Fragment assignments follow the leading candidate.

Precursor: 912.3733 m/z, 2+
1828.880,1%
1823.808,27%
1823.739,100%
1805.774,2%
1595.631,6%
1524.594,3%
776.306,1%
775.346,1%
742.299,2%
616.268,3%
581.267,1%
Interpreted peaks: 581.267: y(4) | 775.346: y(6) +GH | 1524.594: y(13) | 1595.631: y(14) +A | 776.306: b(7) | 1823.739: precursor
Candidate: VEAC(cam)GVC(cam)GTDGHEYNR (prob. 0.90)
Modifications: carbamidomethylation on C4 and carbamidomethylation on C7; Formula: C72H110N24O28S2; Monoisotopic mass: 1822.7363 Da; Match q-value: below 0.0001; Protein match: Alcohol dehydrogenase zinc-binding domain protein (Amuc_2116, B2UPP7); Organism: Akkermansia muciniphila; Neutral mass: 1822.732 Da

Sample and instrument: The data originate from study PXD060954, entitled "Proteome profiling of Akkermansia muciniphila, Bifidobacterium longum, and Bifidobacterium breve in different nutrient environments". Sample source (organism): Akkermansia muciniphila ATCC BAA-835. Cell pellets lysed in 8 M urea, reduced, FASP alkylation and trypsin digestion, C18 ZipTip desalting; nanoElute C18 (25 cm Aurora) separation on a timsTOF Pro in positive DDA-PASEF mode; spectral counting (NSAF) quantification. Sample details: strain: ATCC BAA-835; treatment: monoculture; medium: BHI base medium; material: cell pellet; time: 24 h. Digestion: trypsin. Note that the instrument was timsTOF Pro.